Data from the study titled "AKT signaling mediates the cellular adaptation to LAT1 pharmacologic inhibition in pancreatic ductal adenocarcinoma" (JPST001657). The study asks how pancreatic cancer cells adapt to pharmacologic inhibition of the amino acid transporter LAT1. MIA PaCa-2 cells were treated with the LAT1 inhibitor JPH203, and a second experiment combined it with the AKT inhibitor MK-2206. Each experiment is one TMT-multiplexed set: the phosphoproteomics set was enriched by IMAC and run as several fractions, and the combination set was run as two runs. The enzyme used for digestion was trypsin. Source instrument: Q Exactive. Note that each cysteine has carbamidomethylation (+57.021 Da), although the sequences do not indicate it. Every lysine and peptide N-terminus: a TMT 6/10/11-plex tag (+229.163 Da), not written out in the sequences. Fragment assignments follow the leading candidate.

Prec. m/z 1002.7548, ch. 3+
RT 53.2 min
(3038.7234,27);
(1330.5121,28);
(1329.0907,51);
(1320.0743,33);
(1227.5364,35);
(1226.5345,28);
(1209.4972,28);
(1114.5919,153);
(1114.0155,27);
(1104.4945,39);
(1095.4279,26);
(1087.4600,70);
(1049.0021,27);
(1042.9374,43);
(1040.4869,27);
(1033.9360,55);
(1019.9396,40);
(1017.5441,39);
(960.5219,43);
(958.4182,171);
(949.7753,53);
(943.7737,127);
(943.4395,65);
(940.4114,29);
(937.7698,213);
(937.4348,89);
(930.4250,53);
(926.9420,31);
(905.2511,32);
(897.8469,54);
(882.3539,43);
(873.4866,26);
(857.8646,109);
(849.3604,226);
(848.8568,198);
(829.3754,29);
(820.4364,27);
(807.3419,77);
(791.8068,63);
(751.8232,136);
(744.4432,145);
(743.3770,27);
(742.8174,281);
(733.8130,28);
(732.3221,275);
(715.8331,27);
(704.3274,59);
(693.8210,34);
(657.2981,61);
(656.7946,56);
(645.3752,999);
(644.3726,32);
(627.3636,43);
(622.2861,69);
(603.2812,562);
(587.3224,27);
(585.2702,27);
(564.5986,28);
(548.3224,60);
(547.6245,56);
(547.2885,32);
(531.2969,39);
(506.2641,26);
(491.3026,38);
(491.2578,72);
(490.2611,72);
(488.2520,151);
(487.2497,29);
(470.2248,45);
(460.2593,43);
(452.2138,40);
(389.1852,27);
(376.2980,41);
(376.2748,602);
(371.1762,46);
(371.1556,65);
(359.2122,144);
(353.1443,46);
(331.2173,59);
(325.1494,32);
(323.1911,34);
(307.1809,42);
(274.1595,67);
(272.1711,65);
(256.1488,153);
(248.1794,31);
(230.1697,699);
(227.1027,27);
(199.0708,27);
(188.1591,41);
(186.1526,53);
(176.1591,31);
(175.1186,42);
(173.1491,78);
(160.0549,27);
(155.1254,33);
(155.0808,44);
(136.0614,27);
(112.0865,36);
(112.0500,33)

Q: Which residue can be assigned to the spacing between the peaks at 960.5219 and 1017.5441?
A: Spacing 57.0222 -> glycine (G), residue mass 57.0215.

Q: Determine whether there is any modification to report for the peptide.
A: Yes, this peptide carries phosphorylation on S9 and phosphorylation on T13.

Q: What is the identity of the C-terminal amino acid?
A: K = lysine.

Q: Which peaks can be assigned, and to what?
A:
y1	376.2748
y2	491.3026
y3	548.3224
y4	645.3752
y4++	323.1911
y5	744.4432
y6	873.4866
y7	960.5219
y8	1017.5441
y9	1114.5919
y14++	882.3539
b1	359.2122
b2	488.2520
b3	603.2812
b4	732.3221
b5	829.3754
b6	958.4182
b7	1087.4600
b8++	622.2861
b11++	791.8068
y3-NH3	531.2969
y4-H2O	627.3636
b3-H2O	585.2702
b6-H2O	940.4114
b8-NH3	1226.5345
b9-H3PO4++	656.7946
b11-H3PO4++	742.8174
b12-H3PO4++	807.3419
b13-H3PO4++	897.8469
b20-H3PO4++	1209.4972
a1	331.2173
a2	460.2593
a4	704.3274
a6	930.4250
internal PG	155.0808
internal EP	227.1027
internal PGSE	371.1556
internal PGSEV	470.2248
R-NH3 immonium	112.0865
intact tag	230.1697
b9-H3PO4++ isotope	657.2981
b8-NH3 isotope	1227.5364

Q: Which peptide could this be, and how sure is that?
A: EEDEPEERS(+79.97)GDET(+79.97)PGSEVPGDK, very high, 99%

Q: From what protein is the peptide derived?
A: Heterogeneous nuclear ribonucleoprotein U-like protein 2 (HNRNPUL2, Q1KMD3), residues 153 to 174.